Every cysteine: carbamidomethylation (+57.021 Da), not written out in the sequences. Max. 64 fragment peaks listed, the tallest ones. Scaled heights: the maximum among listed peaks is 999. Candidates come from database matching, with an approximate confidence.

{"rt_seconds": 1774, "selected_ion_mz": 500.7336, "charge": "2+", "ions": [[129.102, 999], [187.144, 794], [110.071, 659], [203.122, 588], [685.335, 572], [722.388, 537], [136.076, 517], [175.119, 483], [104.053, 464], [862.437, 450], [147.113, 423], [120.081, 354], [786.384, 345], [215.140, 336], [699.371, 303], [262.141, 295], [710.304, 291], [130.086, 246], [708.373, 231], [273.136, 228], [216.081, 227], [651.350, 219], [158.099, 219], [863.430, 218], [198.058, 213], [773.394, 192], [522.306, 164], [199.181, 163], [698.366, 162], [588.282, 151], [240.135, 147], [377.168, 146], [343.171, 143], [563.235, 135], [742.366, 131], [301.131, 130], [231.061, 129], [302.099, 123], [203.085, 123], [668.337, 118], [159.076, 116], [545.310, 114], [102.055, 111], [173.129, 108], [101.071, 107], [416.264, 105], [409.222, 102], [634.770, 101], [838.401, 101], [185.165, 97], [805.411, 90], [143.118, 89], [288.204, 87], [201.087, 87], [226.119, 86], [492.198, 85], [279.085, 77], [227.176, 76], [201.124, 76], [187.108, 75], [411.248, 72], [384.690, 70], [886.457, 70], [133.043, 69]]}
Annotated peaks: y1 175.119, y3 409.222, y4 522.306, y5 651.350, y6 722.388, b2 279.085, immonium E 102.055, immonium M 104.053, immonium Y 136.076
Candidate: M[Oxidation]MAEIYAR
Reliability: 0.55
Other candidates: MM[Oxidation]AEIYAR - 0.45
The site of the modification is ambiguous.

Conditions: Proteins were subjected to digestion with trypsin. For these measurements the instrument was Orbitrap Fusion Lumos.